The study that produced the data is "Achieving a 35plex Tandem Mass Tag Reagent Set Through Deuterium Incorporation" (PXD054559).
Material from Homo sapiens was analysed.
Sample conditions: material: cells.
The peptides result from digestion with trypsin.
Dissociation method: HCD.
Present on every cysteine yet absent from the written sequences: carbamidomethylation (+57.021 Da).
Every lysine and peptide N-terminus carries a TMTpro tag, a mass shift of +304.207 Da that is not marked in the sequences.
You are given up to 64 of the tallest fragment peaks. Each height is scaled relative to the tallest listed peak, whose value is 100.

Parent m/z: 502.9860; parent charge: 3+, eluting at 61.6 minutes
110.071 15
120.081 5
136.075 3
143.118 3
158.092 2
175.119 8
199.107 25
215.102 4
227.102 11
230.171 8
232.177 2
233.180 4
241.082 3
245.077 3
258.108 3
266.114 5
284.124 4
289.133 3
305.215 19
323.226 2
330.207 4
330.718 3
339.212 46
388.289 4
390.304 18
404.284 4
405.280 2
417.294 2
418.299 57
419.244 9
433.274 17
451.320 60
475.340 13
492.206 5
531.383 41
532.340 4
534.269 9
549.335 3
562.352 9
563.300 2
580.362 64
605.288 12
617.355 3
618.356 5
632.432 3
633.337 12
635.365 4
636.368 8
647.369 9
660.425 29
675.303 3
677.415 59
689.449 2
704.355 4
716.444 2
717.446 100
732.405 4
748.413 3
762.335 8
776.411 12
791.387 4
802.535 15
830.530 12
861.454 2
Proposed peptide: LIEGLPEK
Conf.: secure
PTMs: only the fixed ones; Theoretical neutral mass: 1505.9314 Da; Error: +3.1 ppm; Share of listed intensity explained: 70%; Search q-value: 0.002; Protein: Large ribosomal subunit protein mL37 (MRPL37, Q9BZE1); Taxon: Homo sapiens; Measured neutral mass: 1505.936 Da
Peaks accounted for:
- internal PE-CO, 199.107
- internal PE, 227.102
- whole tag, 305.215
- y3-H2O++, 330.207
- y3++, 339.212
- a1, 390.304
- b1, 418.299
- y1, 451.320
- b2, 531.383
- y2-H2O, 562.352
- y2, 580.362
- a3, 632.432
- b3, 660.425
- y3, 677.415
- a4, 689.449
- b4, 717.446
- a5, 802.535
- b5, 830.530